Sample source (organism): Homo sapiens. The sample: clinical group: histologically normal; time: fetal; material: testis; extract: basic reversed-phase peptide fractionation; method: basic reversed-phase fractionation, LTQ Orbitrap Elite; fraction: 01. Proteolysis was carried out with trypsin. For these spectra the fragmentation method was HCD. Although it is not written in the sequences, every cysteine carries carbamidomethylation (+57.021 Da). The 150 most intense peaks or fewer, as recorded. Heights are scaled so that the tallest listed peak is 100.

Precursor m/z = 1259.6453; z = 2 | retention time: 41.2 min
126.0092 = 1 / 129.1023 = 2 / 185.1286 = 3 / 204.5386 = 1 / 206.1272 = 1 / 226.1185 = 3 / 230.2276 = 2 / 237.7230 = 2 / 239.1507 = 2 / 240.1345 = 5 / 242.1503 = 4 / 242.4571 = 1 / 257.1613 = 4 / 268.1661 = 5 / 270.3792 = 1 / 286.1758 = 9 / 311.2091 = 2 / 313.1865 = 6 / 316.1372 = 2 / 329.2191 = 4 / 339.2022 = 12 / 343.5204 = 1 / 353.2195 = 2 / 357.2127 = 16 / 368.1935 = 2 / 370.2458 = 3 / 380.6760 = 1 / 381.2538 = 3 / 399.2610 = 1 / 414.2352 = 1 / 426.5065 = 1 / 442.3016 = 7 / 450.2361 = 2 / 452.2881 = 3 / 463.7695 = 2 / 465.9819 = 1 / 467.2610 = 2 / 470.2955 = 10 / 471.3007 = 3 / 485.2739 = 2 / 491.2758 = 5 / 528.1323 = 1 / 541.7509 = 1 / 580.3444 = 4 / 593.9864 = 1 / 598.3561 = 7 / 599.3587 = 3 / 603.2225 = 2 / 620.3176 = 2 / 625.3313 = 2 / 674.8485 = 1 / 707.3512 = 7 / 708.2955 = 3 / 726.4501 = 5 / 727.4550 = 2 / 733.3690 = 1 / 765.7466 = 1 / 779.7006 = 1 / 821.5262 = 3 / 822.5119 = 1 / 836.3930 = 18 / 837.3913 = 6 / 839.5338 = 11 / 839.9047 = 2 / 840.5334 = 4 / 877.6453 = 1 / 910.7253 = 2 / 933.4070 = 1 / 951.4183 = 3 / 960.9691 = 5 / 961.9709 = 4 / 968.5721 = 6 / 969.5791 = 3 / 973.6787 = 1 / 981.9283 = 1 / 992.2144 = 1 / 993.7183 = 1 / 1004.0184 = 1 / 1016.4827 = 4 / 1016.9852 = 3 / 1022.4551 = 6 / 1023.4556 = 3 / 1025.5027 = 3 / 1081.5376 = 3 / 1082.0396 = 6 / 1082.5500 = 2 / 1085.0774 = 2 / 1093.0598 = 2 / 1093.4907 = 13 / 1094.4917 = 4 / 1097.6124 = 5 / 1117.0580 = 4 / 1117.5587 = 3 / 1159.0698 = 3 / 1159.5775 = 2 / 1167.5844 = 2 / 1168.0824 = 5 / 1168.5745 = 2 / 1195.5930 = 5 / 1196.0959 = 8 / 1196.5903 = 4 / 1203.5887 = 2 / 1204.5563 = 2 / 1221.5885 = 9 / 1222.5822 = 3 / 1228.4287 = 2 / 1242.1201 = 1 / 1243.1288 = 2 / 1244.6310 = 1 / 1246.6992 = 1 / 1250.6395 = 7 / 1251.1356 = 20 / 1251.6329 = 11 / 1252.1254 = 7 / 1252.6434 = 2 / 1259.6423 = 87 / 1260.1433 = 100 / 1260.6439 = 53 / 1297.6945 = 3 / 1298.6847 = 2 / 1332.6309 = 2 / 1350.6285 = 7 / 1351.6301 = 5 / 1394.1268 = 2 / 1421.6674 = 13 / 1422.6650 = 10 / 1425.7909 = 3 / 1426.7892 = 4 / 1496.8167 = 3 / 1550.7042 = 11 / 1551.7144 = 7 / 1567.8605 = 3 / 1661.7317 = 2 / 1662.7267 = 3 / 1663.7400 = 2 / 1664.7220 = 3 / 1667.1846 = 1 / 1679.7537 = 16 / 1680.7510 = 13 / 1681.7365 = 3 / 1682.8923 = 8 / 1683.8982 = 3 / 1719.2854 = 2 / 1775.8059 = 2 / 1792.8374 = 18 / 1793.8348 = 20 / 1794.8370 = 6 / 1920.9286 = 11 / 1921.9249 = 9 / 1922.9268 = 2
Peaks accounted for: 491.2758 -> y4, 620.3176 -> y5, 707.3512 -> y6, 836.3930 -> y7, 951.4183 -> y8, 1022.4551 -> y9, 1093.4907 -> y10, 1221.5885 -> y11, 1350.6285 -> y12, 1421.6674 -> y13, 1550.7042 -> y14, 1679.7537 -> y15, 1792.8374 -> y16, 1920.9286 -> y17, 960.9691 -> y17^2, 1081.5376 -> y19^2, 1117.0580 -> y20^2, 1167.5844 -> y21^2, 185.1286 -> b2, 286.1758 -> b3, 357.2127 -> b4, 470.2955 -> b5, 598.3561 -> b6, 726.4501 -> b7, 839.5338 -> b8, 968.5721 -> b9, 1097.6124 -> b10, 1297.6945 -> b12, 1425.7909 -> b13, 1496.8167 -> b14, 1567.8605 -> b15, 1682.8923 -> b16, 129.1023 -> y1-H2O, 933.4070 -> y8-H2O, 1204.5563 -> y11-NH3, 1332.6309 -> y12-H2O, 1661.7317 -> y15-H2O, 1662.7267 -> y15-NH3, 1775.8059 -> y16-NH3, 1016.4827 -> y18-NH3^2, 1159.0698 -> y21-NH3^2, 268.1661 -> b3-H2O, 339.2022 -> b4-H2O, 452.2881 -> b5-H2O, 580.3444 -> b6-H2O, 821.5262 -> b8-H2O, 822.5119 -> b8-NH3, 329.2191 -> a4, 442.3016 -> a5, 1250.6395 -> prec-H2O^2, 1251.1356 -> prec-NH3^2, 1259.6423 -> prec^2, 242.1503 -> internal LQ, 257.1613 -> internal QK, 313.1865 -> internal ALQ, 370.2458 -> internal LQK, 414.2352 -> internal TALQ, 471.3007 -> b5 isotope, 599.3587 -> b6 isotope, 727.4550 -> b7 isotope, 837.3913 -> y7 isotope, 840.5334 -> b8 isotope, 969.5791 -> b9 isotope, 1016.9852 -> y18-NH3^2 isotope, 1023.4556 -> y9 isotope, 1082.0396 -> y19^2 isotope, 1082.5500 -> y19^2 2nd isotope, 1094.4917 -> y10 isotope, 1117.5587 -> y20^2 isotope, 1159.5775 -> y21-NH3^2 isotope, 1168.0824 -> y21^2 isotope, 1168.5745 -> y21^2 2nd isotope, 1222.5822 -> y11 isotope, 1251.6329 -> prec-NH3^2 isotope, 1252.1254 -> prec-NH3^2 2nd isotope, 1260.1433 -> prec^2 isotope, 1260.6439 -> prec^2 2nd isotope, 1351.6301 -> y12 isotope, 1422.6650 -> y13 isotope, 1426.7892 -> b13 isotope, 1551.7144 -> y14 isotope, 1663.7400 -> y15-NH3 isotope, 1680.7510 -> y15 isotope, 1683.8982 -> b16 isotope, 1793.8348 -> y16 isotope, 1794.8370 -> y16 2nd isotope, 1921.9249 -> y17 isotope, 1922.9268 -> y17 2nd isotope
Call: LATALQKLEEAEKAADESERGMK
Est. probability: 99%
Elemental formula: C105H180N30O39S | Theoretical neutral mass: 2517.2745 Da | Precursor error: +0.6 ppm | Bond coverage: 18 of 22 | Neutral mass: 2517.276 Da | Residues whose order the peaks leave open: L1-A2, R20-K23